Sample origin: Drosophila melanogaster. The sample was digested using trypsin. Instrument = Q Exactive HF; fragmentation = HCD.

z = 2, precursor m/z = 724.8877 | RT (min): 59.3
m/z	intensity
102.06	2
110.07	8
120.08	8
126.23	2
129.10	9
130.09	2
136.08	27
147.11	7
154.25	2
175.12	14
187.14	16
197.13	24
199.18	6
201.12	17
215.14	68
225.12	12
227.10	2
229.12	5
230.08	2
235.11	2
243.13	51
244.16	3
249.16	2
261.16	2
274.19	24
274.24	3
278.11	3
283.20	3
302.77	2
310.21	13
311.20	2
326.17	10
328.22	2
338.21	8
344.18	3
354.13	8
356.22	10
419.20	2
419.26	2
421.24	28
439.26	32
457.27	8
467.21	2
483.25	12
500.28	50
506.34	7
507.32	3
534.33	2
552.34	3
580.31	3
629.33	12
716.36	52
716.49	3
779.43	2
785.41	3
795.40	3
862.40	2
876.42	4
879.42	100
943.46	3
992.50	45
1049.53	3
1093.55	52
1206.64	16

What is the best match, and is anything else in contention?
#1 ELLTLYSEPEVR: almost certain

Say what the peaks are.
a(1) (102.06), imm. Y (136.08), y(1) (175.12), internal EV-CO (201.12), a(2) (215.14), b(2)-H2O (225.12), internal EP (227.10), internal EV (229.12), b(2) (243.13), y(2) (274.19), internal PEV (326.17), a(3) (328.22), b(3)-H2O (338.21), b(3) (356.22), b(4)-H2O (439.26), b(4) (457.27), y(4)-NH3 (483.25), y(4) (500.28), b(5)-H2O (552.34), y(5) (629.33), y(6) (716.36), y(7)-NH3 (862.40), y(7) (879.42), y(8) (992.50), y(9) (1093.55), y(10) (1206.64)

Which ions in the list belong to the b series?
b2, b3 and b4.